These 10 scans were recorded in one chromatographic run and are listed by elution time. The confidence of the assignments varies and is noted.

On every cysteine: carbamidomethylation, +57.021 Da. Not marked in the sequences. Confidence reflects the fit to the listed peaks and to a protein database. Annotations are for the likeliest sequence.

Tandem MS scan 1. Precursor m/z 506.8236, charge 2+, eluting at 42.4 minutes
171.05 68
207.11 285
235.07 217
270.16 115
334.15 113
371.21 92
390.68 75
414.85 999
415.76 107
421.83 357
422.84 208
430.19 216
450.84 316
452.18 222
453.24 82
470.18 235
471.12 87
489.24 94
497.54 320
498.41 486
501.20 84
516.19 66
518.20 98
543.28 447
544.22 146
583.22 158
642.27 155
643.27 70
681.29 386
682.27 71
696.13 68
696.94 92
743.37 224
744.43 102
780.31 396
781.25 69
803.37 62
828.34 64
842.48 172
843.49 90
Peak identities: 430.19: y4 | 543.28: y5 | 642.27: y6 | 743.37: y7 | 842.48: y8 | 421.83: y8^2 | 171.05: b2 | 270.16: b3 | 371.21: b4 | 470.18: b5 | 583.22: b6 | 452.18: b5-H2O | 497.54: parent-H2O^2 | 453.24: b5-H2O 13C | 471.12: b5 13C | 544.22: y5 13C | 643.27: y6 13C | 744.43: y7 13C | 843.49: y8 13C
What it could be:
1. AVVTVIPSVK 0.99
Molecular formula: C47H85N11O13; Error: -0.2 ppm; Bonds covered: 5 of 9

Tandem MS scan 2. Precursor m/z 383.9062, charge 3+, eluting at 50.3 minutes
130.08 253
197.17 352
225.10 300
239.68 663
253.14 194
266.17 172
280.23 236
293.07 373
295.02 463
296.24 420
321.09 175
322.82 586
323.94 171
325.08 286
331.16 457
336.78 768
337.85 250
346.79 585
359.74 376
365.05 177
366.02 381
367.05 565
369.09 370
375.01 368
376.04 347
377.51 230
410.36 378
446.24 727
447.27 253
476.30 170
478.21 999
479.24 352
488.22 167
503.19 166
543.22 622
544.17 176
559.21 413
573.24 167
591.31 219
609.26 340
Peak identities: 331.16: y3 | 478.21: y4 | 591.31: y5 | 488.22: b4 | 559.21: b5 | 280.23: b5^2 | 336.78: b6^2 | 410.36: b7^2 | 130.08: y1-NH3 | 479.24: y4 13C
What it could be:
1. YKVPALFLAK 0.90
Molecular formula: C58H92N12O12; Error: +0.9 ppm; Bonds covered: 4 of 9

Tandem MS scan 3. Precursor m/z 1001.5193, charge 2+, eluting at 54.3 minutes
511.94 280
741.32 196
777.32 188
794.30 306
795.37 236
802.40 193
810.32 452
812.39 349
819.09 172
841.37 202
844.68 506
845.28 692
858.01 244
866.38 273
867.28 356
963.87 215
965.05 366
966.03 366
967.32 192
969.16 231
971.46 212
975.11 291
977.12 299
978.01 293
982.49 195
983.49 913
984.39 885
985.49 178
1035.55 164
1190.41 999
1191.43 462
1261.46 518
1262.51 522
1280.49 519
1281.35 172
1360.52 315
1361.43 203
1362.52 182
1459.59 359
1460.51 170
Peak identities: 1190.41: y11 | 1261.46: y12 | 1360.52: y13 | 1459.59: y14 | 741.32: b7 | 812.39: b8 | 845.28: y8-H2O | 794.30: b8-H2O | 1191.43: y11 13C | 1361.43: y13 13C | 1460.51: y14 13C
What it could be:
1. TTNLIVVAPETVAESQSDK 0.60

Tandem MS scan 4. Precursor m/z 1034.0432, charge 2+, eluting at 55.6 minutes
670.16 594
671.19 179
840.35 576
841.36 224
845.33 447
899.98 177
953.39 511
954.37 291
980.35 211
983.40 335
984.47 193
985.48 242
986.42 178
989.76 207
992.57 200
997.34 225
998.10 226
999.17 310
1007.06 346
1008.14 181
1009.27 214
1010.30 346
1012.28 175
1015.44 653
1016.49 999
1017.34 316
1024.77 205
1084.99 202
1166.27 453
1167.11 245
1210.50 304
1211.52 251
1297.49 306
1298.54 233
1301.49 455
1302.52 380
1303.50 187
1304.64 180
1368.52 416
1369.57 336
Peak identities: 670.16: y5 | 953.39: y8 | 1210.50: y11 | 1297.49: y12 | 1368.52: y13 | 1015.44: b11 | 997.34: b11-H2O | 840.35: y7 or b9-NH3 | 1024.77: parent-H2O^2 | 671.19: y5 13C | 954.37: y8 13C | 1211.52: y11 13C | 1298.54: y12 13C | 1369.57: y13 13C
What it could be:
1. LNTVSAIASGTVLGIHEDNR 0.90
Molecular formula: C87H147N27O31; Error: -1.8 ppm; Bonds covered: 6 of 19

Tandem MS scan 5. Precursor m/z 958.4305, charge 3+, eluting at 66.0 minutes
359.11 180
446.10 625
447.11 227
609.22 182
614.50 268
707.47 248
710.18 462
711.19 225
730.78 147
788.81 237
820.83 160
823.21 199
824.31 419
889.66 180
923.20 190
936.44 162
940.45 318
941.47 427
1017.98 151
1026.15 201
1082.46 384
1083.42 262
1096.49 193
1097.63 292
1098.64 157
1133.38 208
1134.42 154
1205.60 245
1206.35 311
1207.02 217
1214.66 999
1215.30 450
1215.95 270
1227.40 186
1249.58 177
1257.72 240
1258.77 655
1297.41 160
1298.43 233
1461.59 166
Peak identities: 359.11: y3 | 446.10: y4 | 609.22: y5 | 710.18: y6 | 823.21: y7 | 936.44: y8 | 1096.49: y9 | 1297.41: y11 | 730.78: y12^2 | 824.31: y13^2 | 1227.40: b11 | 614.50: b11^2 | 707.47: b12^2 | 788.81: b13^2 | 889.66: b15^2 | 1026.15: b17^2 | 1082.46: b18^2 | 1133.38: b19^2 | 1214.66: b20^2 | 1205.60: b20-H2O^2 | 447.11: y4 13C | 711.19: y6 13C
What it could be:
1. DSCPDKPDAQIWYNSCLLTYSPDK 0.90
Molecular formula: C125H185N31O43S2; Error: +0.4 ppm; Bonds covered: 10 of 23

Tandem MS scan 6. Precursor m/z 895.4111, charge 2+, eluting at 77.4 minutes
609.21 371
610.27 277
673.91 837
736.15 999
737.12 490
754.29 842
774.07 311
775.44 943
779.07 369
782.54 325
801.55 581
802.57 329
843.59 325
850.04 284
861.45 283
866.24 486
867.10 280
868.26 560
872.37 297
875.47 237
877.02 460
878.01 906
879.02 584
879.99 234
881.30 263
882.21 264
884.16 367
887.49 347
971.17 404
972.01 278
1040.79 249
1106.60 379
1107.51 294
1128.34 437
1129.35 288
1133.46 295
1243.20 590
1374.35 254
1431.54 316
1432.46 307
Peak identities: 609.21: y5 | 779.07: y7 | 866.24: y8 | 1128.34: y10 | 1374.35: y12 | 1431.54: y13 | 801.55: y15^2 | 867.10: y8 13C | 1129.35: y10 13C | 1432.46: y13 13C
What it could be:
1. GMGLGDMDFSAVYEAVK 0.90
Molecular formula: C78H120N18O26S2; Error: +0.8 ppm; Bonds covered: 7 of 16

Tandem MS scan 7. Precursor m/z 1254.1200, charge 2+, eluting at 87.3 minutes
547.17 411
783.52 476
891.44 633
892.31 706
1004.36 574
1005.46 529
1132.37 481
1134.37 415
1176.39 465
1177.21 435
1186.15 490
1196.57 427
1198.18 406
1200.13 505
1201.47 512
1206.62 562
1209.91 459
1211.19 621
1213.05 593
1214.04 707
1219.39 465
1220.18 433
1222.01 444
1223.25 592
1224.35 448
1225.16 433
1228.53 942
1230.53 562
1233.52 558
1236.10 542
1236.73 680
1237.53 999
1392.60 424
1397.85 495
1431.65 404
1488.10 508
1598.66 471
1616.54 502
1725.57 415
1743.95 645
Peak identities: 547.17: y5 | 891.44: y8 | 1004.36: y9 | 1132.37: y10 | 783.52: b7 | 1228.53: b11 | 1616.54: b14
What it could be:
1. EIDQLLATDDNFQLGTWLESAK 0.90
Molecular formula: C111H171N27O39; Error: +1.1 ppm; Bonds covered: 6 of 21

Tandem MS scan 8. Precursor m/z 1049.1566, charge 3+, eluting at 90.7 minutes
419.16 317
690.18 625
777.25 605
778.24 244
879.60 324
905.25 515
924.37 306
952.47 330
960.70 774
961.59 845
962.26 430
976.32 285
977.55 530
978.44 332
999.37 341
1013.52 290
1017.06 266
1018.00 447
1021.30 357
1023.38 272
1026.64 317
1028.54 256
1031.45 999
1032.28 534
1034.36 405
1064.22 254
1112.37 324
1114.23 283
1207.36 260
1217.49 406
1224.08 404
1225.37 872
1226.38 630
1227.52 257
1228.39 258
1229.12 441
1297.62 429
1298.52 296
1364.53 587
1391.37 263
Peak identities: 419.16: y3 | 690.18: y6 | 777.25: y7 | 905.25: y8 | 976.32: y9 | 960.70: y18^2 | 1017.06: y19^2 | 1112.37: b10 | 1225.37: b11 | 1228.39: b23^2 | 1364.53: b26^2 | 1207.36: b11-H2O | 778.24: y7 13C | 1226.38: b11 13C
What it could be:
1. QMVTTFGMSEIGPWSLMDASAQSGDVIMR 0.90
Molecular formula: C134H213N35O44S4; Error: +2.9 ppm; Bonds covered: 7 of 28

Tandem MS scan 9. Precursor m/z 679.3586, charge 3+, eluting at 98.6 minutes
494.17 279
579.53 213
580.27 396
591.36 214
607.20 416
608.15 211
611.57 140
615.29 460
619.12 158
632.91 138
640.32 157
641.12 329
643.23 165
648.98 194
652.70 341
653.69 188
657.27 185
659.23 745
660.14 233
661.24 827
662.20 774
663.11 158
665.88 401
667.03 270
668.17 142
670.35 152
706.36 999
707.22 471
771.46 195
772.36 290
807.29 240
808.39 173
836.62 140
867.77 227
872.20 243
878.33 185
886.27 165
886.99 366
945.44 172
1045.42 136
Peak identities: 494.17: y4 | 607.20: y5 | 706.36: y6 | 807.29: y7 | 878.33: y8 | 661.24: y12^2 | 1045.42: b10 | 580.27: b11^2 | 615.29: b12^2 | 665.88: b13^2 | 836.62: b16^2 | 872.20: b17^2 | 945.44: b18^2 | 608.15: y5 13C | 707.22: y6 13C
What it could be:
1. VFGPVSEEEAIATVLEAFK 0.90
Molecular formula: C94H146N20O30; Error: +1.3 ppm; Bonds covered: 10 of 18

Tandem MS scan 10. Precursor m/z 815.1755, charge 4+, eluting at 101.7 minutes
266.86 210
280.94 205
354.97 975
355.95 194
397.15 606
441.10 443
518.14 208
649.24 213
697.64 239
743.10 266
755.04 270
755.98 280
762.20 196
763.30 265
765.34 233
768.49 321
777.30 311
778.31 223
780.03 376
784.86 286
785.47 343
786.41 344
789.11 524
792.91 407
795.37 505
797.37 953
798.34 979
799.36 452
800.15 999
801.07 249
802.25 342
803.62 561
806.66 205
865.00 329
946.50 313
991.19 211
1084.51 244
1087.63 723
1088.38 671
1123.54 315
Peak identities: 518.14: y4 | 649.24: y5 | 762.20: y6 | 1087.63: y20^2 | 1123.54: y21^2 | 1084.51: b12
What it could be:
1. TGLISSVGNLAAPVEEWTVGGTALTALMDVER 0.60

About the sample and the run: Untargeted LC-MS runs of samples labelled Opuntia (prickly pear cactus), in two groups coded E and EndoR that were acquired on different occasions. Cleaved with trypsin. Fragmentation | CID. Fragment m/z values are accurate only to about 0.5.